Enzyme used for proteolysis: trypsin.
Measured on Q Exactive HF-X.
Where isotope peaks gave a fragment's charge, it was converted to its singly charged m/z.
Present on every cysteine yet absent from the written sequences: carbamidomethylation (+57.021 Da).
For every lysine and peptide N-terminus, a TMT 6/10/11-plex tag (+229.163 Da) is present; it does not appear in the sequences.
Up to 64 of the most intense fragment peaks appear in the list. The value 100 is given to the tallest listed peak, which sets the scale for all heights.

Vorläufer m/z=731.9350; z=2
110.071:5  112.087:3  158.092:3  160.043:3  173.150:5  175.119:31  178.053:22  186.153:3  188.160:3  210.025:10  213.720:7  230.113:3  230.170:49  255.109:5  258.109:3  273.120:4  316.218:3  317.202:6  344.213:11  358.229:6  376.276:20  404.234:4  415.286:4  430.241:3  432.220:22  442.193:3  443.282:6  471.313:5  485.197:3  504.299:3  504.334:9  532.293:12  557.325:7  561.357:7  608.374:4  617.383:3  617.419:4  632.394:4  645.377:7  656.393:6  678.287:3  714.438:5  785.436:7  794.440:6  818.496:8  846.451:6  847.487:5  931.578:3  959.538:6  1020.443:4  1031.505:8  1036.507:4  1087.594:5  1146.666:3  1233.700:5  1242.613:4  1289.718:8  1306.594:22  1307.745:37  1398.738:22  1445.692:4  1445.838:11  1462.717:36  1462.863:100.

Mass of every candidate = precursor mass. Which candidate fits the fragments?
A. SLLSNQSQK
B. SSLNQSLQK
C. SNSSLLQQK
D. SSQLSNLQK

D, peptide SSQLSNLQK.

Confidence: 99%
Assignments:
tag ion 230.17
b1+ 317.20
y1+ 376.28
b2+ 404.23
a3+ 504.30
y2+ 504.33
b3+ 532.29
a4+ 617.38
y3+ 617.42
b4+ 645.38
y4-NH3+ 714.44
y5+ 818.50
b6+ 846.45
y6+ 931.58
b7+ 959.54
b8+ 1087.59
y8+ 1146.67
p+ 1462.86